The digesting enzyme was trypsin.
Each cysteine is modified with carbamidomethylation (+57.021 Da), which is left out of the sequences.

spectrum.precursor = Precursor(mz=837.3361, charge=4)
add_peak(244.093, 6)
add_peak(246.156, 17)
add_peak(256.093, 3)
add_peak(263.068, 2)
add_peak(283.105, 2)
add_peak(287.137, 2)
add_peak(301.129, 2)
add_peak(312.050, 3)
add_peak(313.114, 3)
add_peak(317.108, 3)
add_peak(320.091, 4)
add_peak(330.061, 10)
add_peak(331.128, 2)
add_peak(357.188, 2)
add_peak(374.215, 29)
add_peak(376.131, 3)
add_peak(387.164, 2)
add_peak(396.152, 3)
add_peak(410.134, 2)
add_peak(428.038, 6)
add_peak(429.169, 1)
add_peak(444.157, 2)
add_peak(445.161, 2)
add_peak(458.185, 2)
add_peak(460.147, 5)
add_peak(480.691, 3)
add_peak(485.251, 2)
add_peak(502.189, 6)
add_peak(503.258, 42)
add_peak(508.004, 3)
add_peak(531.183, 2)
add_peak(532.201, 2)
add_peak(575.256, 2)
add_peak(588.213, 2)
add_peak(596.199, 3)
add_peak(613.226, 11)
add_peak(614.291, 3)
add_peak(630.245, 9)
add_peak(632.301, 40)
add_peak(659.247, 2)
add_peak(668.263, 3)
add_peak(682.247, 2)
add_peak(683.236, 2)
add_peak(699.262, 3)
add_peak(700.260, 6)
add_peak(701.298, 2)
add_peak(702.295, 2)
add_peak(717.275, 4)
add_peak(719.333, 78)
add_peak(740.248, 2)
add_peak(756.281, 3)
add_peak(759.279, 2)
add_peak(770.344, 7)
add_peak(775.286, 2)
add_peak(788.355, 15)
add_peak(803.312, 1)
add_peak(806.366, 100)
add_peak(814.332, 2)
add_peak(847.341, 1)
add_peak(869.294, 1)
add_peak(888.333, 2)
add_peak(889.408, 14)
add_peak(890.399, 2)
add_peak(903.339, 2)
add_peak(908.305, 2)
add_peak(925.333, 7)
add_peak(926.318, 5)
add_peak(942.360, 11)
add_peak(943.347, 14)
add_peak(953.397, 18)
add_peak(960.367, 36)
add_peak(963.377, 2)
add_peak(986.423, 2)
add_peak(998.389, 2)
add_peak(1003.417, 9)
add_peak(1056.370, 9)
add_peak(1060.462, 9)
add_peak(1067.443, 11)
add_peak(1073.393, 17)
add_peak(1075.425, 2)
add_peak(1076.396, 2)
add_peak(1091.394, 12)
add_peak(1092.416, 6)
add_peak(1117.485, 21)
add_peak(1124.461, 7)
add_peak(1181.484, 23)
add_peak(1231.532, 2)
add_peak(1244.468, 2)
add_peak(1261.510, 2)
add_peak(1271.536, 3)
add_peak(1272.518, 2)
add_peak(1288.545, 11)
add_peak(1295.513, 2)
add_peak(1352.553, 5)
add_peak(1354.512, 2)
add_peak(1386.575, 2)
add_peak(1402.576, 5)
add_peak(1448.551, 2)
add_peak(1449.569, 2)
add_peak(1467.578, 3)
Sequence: NASNDQSGEGMLGAGTGM(+15.99)DANGNGGNM(+15.99)SSEEQAR
P(correct): 99%
Mods: oxidation on M18 and oxidation on M27
Precursor mass error: -0.3 ppm
Neutral mass: 3345.315 Da
Residues whose order the peaks leave open: N1-N4, G8-E9, L12-G13, A14-N21, A33-R34
Annotation:
- 244.09: DQ internal
- 246.16: y2
- 256.09: b3-NH3
- 263.07: M(+15.99)D internal
- 287.14: GAGT internal
- 313.11: DQS-H2O internal
- 317.11: SND internal
- 320.09: GM(+15.99)D internal
- 331.13: DQS internal
- 357.19: y3-NH3
- 374.22: y3
- 376.13: GGNM(+15.99) internal
- 387.16: b4
- 458.19: EEQA internal
- 485.25: y4-H2O
- 502.19: b5
- 503.26: y4
- 613.23: b6-NH3
- 614.29: y5-H2O
- 630.25: b6
- 632.30: y5
- 668.26: y13-NH3^2
- 699.26: b7-H2O
- 700.26: b7-NH3
- 717.28: b7
- 719.33: y6
- 756.28: b8-H2O
- 788.36: y7-H2O
- 806.37: y7
- 903.34: b9
- 942.36: b10-H2O
- 943.35: b10-NH3
- 953.40: y8
- 960.37: b10
- 1060.46: y10-CH4SO
- 1067.44: y9
- 1073.39: b11-H2O
- 1091.39: b11
- 1117.49: y11-CH4SO
- 1124.46: y10
- 1181.48: y11
- 1231.53: y12-CH4SO
- 1261.51: b13
- 1288.55: y13-CH4SO
- 1295.51: y12
- 1352.55: y13
- 1449.57: y14-NH3